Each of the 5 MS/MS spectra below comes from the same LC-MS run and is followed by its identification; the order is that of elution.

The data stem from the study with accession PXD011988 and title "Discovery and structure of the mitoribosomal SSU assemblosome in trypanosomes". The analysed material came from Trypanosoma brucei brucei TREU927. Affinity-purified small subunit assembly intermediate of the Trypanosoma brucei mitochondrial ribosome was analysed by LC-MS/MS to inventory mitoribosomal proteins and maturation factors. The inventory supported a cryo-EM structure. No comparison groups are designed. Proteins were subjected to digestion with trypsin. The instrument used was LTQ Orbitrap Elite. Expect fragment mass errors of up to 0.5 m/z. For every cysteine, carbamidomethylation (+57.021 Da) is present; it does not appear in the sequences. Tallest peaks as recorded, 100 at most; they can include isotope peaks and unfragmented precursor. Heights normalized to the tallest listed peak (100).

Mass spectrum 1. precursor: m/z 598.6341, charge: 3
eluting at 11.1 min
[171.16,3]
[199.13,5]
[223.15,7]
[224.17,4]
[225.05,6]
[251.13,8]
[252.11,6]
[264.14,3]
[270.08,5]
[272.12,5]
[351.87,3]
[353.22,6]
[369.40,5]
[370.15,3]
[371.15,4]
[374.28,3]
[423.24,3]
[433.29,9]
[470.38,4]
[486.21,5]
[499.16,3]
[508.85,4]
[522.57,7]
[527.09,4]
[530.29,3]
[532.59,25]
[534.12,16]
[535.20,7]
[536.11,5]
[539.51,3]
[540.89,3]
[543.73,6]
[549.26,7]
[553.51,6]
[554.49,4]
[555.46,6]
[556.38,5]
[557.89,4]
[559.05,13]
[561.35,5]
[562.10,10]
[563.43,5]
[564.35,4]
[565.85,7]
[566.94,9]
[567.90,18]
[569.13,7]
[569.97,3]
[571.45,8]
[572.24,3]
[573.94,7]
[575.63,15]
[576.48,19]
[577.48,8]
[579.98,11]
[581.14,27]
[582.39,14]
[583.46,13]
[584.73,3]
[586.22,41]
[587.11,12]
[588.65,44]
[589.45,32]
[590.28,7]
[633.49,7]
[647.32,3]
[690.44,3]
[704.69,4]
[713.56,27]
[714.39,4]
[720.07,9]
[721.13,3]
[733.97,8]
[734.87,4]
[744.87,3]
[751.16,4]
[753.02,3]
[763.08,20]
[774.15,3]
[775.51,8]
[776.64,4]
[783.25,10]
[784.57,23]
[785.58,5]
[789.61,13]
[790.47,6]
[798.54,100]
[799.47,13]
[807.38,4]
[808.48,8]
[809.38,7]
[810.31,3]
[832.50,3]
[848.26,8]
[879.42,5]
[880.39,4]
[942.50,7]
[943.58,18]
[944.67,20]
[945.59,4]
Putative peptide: VVAVCTIADHREHMR
Reliability: 0.99
Also possible: none in contention
PTMs: only the fixed ones | Monoisotopic mass: 1792.8825 Da | Backbone bonds with an ion: 5 of 14 | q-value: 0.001 | Source protein: Uncharacterized protein (Tb10.61.0190, Q387Q6)
Ion assignments: y6++ 433.29, y11++ 713.56, y12++ 763.08, y13++ 798.54, b2 199.13, b4 369.40, b10++ 534.12, y13-H2O++ 789.61, a2 171.16

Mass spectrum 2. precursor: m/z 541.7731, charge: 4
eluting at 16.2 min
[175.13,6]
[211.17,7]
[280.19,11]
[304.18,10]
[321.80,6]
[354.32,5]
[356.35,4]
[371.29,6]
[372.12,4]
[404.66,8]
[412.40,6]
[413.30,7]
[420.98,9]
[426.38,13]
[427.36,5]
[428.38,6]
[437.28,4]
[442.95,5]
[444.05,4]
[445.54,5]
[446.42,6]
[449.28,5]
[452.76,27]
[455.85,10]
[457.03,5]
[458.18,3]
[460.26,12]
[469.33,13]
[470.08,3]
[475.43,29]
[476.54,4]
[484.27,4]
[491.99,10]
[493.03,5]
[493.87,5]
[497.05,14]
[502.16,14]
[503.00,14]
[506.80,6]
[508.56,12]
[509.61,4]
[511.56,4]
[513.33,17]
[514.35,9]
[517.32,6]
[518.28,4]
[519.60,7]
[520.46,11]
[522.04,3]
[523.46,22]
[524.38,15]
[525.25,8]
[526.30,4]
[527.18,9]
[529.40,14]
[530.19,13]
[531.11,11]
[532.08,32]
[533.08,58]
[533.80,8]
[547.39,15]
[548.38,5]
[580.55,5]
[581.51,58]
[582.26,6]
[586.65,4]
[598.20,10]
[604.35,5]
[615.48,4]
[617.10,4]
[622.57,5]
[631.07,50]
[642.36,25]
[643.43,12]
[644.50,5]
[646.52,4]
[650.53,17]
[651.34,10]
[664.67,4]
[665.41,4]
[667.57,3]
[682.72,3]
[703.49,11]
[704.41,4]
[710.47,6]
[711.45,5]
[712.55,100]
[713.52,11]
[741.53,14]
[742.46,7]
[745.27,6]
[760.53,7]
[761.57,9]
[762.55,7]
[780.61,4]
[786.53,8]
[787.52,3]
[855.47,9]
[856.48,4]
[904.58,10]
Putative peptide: RQEEVVYVTNDSDQGLRR
Reliability: 0.98
Also possible: none in contention
PTMs: none | Monoisotopic mass: 2163.0669 Da | Backbone bonds with an ion: 5 of 17 | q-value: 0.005 | Source protein: Uncharacterized protein (Tb08.5H5.480, Q57UJ2)
Ion assignments: y1 175.13, y10++ 581.51, y11++ 631.07, y12++ 712.55, y12+++ 475.43, y13+++ 508.56, b5 642.36, b6 741.53, b7 904.58, b7++ 452.76, y3-H2O 426.38, b5 13C 643.43, b6 13C 742.46

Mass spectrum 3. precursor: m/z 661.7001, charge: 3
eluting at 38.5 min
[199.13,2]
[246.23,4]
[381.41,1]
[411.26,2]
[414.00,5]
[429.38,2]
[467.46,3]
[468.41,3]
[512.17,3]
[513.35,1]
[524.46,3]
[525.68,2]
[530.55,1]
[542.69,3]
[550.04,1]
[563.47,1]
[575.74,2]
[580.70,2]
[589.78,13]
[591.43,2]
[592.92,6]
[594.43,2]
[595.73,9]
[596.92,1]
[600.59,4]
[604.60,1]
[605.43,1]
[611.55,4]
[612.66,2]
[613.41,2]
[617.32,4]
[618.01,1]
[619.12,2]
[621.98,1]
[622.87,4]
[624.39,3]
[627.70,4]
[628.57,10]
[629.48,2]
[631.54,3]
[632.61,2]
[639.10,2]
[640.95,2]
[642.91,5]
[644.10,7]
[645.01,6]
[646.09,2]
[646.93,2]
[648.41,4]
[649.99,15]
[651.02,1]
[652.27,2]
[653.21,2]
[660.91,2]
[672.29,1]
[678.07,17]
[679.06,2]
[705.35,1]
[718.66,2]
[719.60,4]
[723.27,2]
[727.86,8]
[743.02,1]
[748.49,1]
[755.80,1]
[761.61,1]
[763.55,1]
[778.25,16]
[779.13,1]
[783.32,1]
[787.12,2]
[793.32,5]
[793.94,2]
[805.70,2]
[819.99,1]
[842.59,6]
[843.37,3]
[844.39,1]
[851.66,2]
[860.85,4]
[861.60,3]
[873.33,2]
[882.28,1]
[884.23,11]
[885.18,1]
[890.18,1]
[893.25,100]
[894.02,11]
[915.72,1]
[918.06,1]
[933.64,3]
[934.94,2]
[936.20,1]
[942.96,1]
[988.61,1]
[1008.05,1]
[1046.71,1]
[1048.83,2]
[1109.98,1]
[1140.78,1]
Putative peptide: VVTETVVATAADVPLRDAR
Reliability: 0.99
Also possible: none in contention
PTMs: none | Monoisotopic mass: 1982.0797 Da | Backbone bonds with an ion: 7 of 18 | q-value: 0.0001 | Source protein: Mitochondrial RNA binding protein (Tb11.01.8620, Q381A0)
Ion assignments: y2 246.23, y11++ 592.92, y12++ 628.57, y13++ 678.07, y15++ 778.25, y16++ 842.59, y17++ 893.25, y17+++ 595.73, y17-H2O++ 884.23, y17-H2O+++ 589.78, b4-H2O 411.26, b5-H2O 512.17

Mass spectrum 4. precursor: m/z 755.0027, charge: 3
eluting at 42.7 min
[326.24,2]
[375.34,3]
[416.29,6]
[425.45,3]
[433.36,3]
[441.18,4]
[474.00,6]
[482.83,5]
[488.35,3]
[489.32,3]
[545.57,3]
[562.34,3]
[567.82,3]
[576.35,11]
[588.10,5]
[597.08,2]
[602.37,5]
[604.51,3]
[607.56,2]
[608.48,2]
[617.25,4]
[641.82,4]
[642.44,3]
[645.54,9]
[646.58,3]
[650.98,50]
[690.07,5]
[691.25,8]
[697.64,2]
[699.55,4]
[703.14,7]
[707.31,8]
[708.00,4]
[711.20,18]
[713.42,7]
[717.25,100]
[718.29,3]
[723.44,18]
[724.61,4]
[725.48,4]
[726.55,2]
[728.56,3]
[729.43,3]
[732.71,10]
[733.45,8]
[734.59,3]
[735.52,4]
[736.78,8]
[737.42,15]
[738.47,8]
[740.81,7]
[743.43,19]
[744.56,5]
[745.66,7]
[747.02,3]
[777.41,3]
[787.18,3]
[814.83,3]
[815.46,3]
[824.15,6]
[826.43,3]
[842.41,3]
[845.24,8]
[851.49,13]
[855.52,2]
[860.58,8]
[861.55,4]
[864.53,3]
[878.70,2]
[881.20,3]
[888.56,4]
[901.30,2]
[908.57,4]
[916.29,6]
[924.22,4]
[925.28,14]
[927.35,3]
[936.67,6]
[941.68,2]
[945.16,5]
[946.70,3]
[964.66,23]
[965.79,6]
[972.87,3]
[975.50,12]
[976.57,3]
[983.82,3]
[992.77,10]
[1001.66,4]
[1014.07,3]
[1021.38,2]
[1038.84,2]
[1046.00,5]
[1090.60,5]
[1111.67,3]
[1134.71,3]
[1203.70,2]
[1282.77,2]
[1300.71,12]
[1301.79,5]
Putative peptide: NFIELCSGNVSTDTYESGNR
Reliability: 0.90
Also possible: none in contention
PTMs: only the fixed ones | Monoisotopic mass: 2261.9859 Da | Backbone bonds with an ion: 6 of 19 | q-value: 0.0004 | Source protein: Peptidyl-prolyl cis-trans isomerase (Tb11.01.1215, Q383Y4)
Ion assignments: y5 562.34, y7 826.43, b3 375.34, b5 617.25, b6 777.41, b7 864.53, b15++ 851.49, y13-H2O++ 691.25, y18-H2O++ or y18-NH3++ 992.77

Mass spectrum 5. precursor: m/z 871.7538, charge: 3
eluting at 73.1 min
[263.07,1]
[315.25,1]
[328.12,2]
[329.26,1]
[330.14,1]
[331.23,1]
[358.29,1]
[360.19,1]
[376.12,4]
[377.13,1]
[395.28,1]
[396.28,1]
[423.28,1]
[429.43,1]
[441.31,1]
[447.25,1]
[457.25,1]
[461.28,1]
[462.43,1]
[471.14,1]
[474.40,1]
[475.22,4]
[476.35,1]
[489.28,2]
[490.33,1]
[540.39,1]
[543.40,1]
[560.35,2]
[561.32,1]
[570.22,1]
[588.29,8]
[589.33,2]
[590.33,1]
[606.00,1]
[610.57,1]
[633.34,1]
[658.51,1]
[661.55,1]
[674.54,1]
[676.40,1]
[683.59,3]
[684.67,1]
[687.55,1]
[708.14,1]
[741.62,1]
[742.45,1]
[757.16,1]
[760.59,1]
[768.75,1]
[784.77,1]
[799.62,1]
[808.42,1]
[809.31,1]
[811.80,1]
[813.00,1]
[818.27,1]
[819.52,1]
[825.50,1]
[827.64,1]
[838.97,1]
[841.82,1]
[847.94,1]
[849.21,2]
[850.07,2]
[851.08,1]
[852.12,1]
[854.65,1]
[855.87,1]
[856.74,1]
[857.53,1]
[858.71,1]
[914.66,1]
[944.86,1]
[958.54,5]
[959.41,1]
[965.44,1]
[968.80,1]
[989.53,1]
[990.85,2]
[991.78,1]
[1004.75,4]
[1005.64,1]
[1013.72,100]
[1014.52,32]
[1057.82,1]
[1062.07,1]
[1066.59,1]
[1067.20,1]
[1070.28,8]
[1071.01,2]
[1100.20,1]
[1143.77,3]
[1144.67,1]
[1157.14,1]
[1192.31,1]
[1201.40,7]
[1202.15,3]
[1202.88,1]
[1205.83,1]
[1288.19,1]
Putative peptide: VLDFLPTVLPTGYMCNWCDRR
Reliability: 0.90
Also possible: none in contention
PTMs: only the fixed ones | Monoisotopic mass: 2612.2338 Da | Backbone bonds with an ion: 4 of 20 | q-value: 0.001 | Source protein: REH2-associated factor 1 (H2F1, Q585P3)
Ion assignments: y16++ 1013.72, y17++ 1070.28, y18++ 1143.77, y19++ 1201.40, b3 328.12, b4 475.22, b5 588.29, a5 560.35, b4 13C 476.35, b5 13C 589.33